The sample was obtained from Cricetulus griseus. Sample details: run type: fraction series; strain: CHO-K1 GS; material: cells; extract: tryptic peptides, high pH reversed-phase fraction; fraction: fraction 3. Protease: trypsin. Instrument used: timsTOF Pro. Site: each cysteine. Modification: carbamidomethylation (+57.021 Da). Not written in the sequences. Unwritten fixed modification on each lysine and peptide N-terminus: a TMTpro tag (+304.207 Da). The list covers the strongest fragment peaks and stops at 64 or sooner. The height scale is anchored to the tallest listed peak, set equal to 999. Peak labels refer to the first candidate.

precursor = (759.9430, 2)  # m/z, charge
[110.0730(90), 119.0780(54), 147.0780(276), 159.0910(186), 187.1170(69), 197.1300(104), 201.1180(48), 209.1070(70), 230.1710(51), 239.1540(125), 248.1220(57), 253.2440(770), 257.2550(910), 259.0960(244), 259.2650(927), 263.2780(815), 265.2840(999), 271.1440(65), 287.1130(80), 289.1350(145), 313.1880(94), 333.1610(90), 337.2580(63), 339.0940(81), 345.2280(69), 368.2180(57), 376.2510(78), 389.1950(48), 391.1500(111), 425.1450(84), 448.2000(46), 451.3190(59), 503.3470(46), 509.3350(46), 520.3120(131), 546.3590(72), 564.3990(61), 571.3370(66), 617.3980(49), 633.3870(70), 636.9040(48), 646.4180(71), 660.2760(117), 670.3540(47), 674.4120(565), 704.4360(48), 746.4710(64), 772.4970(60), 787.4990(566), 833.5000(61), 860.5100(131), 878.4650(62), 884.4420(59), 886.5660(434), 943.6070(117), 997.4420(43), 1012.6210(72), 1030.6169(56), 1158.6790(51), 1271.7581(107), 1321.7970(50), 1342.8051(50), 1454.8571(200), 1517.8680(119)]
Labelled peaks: 147.0780: y1 +Q | 248.1220: y2 +T | 376.2510: b1 +A | 546.3590: b3 +LG | 674.4120: b4 +Q | 787.4990: b5 +L | 886.5660: b6 +V | 943.6070: b7 +G | 1030.6169: b8 +S | 1158.6790: b9 +Q | 1271.7581: b10 +L | 1012.6210: b8-H2O | 646.4180: a4
Call: ALGQLVGSQLTQ (confidence 99%)
Modified residues: only the fixed ones; Calculated monoisotopic mass: 1517.8738 Da; Error: -1.5 ppm; Share of listed intensity explained: 24%; Bond coverage: 10 of 11; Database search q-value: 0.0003; Observed mass: 1517.871 Da; Peptide ends: one end was not made by the enzyme